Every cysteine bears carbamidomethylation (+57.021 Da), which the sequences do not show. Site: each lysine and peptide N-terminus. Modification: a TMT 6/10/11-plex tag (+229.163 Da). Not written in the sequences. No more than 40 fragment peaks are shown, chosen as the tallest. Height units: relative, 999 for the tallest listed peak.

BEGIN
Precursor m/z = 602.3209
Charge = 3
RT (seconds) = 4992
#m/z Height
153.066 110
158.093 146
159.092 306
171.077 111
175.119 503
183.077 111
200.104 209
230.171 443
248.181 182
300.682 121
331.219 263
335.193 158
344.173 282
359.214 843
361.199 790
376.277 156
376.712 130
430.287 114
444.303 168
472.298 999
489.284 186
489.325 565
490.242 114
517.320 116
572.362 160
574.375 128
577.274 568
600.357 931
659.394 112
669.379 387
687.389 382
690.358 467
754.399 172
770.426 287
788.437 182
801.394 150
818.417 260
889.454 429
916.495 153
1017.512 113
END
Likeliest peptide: ELQSTQAQLSEWR
Confidence: very strong
Lower-ranked matches: none
Modifications: only the fixed ones
Chemical formula: C75[13C]4H126N21[15N]O26
Theoretical neutral mass: 1803.9318 Da
Cleavages seen: 12 of 12
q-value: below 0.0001
From protein: Myosin-14 (Myh14, Q6URW6)
Residues: 1386-1398
Residues the ladder does not order: none
Peak labels: 472.298 (b2), 600.357 (b3), 359.214 (b1), 361.199 (y2), 577.274 (y4), 175.119 (y1), 690.358 (y5), 230.171 (whole tag), 889.454 (y7), 669.379 (b4-H2O), 687.389 (b4), 159.092 (Imm-W), 770.426 (b5-H2O), 344.173 (y2-NH3), 331.219 (a1), 818.417 (y6), 200.104 (int QA), 788.437 (b5), 444.303 (a2), 572.362 (a3), 916.495 (b6), 801.394 (y6-NH3), 158.093 (y1-NH3), 490.242 (y3), 1017.512 (y8), 659.394 (a4)

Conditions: The sample is from Mus musculus. Sample details: material: spinal cord, Triton X-100 insoluble fraction; extract: 0.5% Triton X-100 insoluble fraction. The sample was digested using trypsin. Recorded on Orbitrap Fusion Lumos.